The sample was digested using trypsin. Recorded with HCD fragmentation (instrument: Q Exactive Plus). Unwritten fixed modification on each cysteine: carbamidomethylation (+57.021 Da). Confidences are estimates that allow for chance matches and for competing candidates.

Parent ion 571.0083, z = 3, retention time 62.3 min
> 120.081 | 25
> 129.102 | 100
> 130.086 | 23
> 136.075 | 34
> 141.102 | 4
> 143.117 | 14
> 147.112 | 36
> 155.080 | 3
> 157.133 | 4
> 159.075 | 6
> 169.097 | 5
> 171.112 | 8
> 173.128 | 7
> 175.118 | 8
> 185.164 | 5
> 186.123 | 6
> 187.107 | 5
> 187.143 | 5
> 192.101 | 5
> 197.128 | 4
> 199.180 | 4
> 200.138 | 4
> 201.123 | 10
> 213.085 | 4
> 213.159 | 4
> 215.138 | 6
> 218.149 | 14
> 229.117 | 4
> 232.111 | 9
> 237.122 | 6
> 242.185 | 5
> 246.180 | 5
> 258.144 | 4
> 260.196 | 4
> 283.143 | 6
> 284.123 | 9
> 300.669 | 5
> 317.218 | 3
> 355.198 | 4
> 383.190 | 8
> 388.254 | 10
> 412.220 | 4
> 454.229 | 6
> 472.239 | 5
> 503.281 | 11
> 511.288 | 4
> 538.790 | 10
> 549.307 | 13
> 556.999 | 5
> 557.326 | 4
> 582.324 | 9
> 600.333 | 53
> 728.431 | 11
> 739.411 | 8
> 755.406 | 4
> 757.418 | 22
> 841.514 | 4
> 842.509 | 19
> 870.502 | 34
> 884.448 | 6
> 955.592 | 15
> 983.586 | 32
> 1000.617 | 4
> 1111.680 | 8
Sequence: AVERTLSIIKPDAVAK (99%)
Modifications: none
Theoretical neutral mass: 1710.0040 Da
Share of listed intensity explained: 70%
Cleavages seen: 10 of 15
Peaks accounted for: 147.112 [y1], 218.149 [y2], 317.218 [y3], 388.254 [y4], 503.281 [y5], 600.333 [y6], 300.669 [y6^2], 728.431 [y7], 841.514 [y8], 171.112 [b2], 757.418 [b7], 870.502 [b8], 983.586 [b9], 1111.680 [b10], 129.102 [y1-H2O], 130.086 [y1-NH3], 200.138 [y2-H2O], 201.123 [y2-NH3], 582.324 [y6-H2O], 739.411 [b7-H2O], 143.117 [a2], 842.509 [a8], 955.592 [a9], 187.143 [int TL-CO], 197.128 [int TL-H2O], 213.085 [int PD], 215.138 [int TL], 229.117 [int VE], 242.185 [int IK], 284.123 [int PDA], 383.190 [int PDAV], 412.220 [int KPDA], 454.229 [int PDAVA]